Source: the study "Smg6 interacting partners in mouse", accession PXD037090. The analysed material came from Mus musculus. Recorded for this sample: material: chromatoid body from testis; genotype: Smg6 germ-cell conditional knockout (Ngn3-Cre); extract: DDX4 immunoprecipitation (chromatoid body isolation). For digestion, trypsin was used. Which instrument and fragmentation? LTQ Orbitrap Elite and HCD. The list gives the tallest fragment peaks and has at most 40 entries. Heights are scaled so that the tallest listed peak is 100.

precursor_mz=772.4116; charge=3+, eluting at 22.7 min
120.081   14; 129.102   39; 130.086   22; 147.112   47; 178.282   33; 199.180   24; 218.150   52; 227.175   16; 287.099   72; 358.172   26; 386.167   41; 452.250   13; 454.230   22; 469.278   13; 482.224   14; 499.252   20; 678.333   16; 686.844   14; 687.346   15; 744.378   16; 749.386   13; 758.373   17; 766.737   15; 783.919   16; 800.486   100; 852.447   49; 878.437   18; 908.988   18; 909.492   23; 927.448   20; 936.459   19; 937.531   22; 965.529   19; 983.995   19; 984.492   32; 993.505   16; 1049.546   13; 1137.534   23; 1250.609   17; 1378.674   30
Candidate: DGNVLLHEMQIQHPTASLIAK (prob. 0.50); else DGNVLLHEMQIQHPTASIIAK (prob. 0.50)
Peak annotations for the first candidate: y1-H2O 129.10 | y1-NH3 130.09 | y1 147.11 | int LL-CO 199.18 | y2 218.15 | int LL 227.18 | b3 287.10 | a4 358.17 | b4 386.17 | y9^2 469.28 | b5-NH3 482.22 | b5 499.25 | b7 749.39 | b13^2 758.37 | precursor-NH3^3 766.74 | y14^2 783.92 | y8 800.49 | y15^2 852.45 | b8 878.44 | y16^2 908.99 | y16^2 isotope 909.49 | b17-H2O^2 927.45 | b17^2 936.46 | y17^2 965.53 | b18-H2O^2 984.00 | b18-NH3^2 984.49 | b19^2 1049.55 | b10 1137.53 | b11 1250.61 | b12 1378.67